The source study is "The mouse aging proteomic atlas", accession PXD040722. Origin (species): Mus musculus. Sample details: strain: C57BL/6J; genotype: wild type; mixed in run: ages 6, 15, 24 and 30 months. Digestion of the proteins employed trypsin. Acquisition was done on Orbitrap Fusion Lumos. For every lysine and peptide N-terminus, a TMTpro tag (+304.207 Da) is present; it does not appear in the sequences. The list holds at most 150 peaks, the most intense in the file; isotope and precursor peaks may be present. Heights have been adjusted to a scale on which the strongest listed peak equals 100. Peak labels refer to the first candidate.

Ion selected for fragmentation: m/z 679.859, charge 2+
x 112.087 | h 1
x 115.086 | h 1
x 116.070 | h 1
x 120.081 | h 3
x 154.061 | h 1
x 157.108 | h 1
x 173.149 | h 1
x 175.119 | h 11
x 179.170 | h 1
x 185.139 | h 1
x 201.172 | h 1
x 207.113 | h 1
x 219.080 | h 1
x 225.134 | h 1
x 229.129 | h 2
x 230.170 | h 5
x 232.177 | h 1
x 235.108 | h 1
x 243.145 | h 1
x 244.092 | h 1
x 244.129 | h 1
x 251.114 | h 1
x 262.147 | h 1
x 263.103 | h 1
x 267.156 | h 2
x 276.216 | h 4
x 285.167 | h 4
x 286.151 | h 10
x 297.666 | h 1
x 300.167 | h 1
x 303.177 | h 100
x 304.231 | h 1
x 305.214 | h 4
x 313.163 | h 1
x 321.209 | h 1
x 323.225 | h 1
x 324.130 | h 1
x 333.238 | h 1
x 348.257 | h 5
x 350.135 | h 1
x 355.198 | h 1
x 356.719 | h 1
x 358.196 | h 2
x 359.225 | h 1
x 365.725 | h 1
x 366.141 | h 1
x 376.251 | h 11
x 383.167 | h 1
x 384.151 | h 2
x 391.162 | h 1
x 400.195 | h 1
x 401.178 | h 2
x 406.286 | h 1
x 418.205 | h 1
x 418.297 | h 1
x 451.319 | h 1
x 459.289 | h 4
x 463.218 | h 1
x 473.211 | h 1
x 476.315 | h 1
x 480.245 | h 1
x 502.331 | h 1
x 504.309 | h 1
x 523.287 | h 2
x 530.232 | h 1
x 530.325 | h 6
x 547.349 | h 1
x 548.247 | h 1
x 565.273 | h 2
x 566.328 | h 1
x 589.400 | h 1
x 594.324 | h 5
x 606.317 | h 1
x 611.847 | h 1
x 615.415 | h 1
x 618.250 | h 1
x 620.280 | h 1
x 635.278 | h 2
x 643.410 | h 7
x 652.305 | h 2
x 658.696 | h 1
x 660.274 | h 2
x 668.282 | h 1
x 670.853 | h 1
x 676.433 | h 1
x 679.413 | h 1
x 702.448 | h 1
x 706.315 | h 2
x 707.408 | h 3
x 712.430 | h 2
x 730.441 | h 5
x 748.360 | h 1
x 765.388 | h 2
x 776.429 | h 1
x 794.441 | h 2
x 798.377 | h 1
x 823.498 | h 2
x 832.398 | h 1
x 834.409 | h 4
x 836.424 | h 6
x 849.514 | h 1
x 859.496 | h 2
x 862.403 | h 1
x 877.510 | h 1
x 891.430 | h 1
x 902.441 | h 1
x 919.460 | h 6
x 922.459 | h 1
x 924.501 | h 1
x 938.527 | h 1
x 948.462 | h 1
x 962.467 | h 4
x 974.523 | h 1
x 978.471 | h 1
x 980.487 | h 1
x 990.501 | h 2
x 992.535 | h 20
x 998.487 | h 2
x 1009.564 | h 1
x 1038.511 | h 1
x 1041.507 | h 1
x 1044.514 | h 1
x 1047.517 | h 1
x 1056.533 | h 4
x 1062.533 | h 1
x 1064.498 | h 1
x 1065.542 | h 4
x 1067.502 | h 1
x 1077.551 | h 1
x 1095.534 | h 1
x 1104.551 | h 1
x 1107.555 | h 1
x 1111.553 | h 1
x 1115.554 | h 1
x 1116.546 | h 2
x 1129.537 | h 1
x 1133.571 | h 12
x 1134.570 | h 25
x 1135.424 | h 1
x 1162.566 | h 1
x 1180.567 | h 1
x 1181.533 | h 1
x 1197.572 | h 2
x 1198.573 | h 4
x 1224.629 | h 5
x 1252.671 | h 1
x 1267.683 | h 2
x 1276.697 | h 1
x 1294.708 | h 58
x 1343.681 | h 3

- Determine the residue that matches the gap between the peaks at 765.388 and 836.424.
  The residue matching the gap of 71.036 is alanine (A), residue mass 71.037.

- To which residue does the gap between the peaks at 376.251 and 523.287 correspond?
  The observed gap, 147.036, agrees with the residue mass of methionine (M) with oxidation, 147.035.

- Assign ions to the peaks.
  175.119	y1
303.177	y2
418.205	y3
565.273	y4
652.305	y5
765.388	y6
836.424	y7
376.251	b1
523.287	b2
594.324	b3
707.408	b4
794.441	b5
1056.533	b7
157.108	y1-H2O
285.167	y2-H2O
286.151	y2-NH3
400.195	y3-H2O
401.178	y3-NH3
548.247	y4-NH3
635.278	y5-NH3
748.360	y6-NH3
919.460	y8-CH4SO
459.289	b2-CH4SO
530.325	b3-CH4SO
643.410	b4-CH4SO
730.441	b5-CH4SO
776.429	b5-H2O
877.510	b6-CH4SO
992.535	b7-CH4SO
348.257	a1
566.328	a3
679.413	a4
670.853	prec-H2O^2
207.113	internal SF-CO
219.080	internal M(+15.99)A
235.108	internal SF
244.092	internal DQ
263.103	internal FD
350.135	internal SFD
391.162	internal FDQ
463.218	internal LSFD
112.087	imm(R-NH3)
120.081	imm(F)
305.214	cleaved tag

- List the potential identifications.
  AM(+15.99)ALSFDQR
Reliability: very strong, 99%
Close rivals: n/a